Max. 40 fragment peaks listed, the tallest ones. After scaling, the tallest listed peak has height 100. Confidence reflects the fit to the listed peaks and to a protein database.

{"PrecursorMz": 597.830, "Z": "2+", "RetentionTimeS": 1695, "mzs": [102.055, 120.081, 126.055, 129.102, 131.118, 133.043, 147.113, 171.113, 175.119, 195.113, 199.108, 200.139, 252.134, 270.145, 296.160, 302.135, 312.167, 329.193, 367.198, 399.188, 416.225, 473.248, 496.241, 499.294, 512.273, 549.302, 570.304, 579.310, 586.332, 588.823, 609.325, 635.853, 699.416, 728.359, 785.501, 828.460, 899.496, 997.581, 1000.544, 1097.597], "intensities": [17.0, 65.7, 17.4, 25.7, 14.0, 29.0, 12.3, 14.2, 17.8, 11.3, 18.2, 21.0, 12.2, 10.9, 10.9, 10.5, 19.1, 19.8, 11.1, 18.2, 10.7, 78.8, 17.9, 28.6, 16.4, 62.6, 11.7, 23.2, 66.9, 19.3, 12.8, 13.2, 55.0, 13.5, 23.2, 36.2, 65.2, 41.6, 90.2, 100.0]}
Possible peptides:
#1 PPTAELLGSPGR | 99%
Bonds covered: 10 of 11; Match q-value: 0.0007; Source protein: Glutathione peroxidase 3 (Gpx3, P46412); Organism: Mus musculus; Specificity: one end was not made by the enzyme
Assigned peaks:
imm. E 102.055
internal-LG 171.113
y1 175.119
b2 195.113
internal-PT 199.108
internal-PTA-18 252.134
internal-PTA 270.145
b3 296.160
internal-TAE 302.135
y3-17 312.167
y3 329.193
b4 367.198
internal-PTAE 399.188
y4 416.225
y5 473.248
b5 496.241
internal-PTAEL 512.273
y11^2 549.302
y6 586.332
parent-18^2 588.823
b6 609.325
y7 699.416
y8 828.460
y9 899.496
y10 1000.544
y11 1097.597

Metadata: Biological source: Mus musculus. For digestion, trypsin was used. Fragmentation mode: HCD.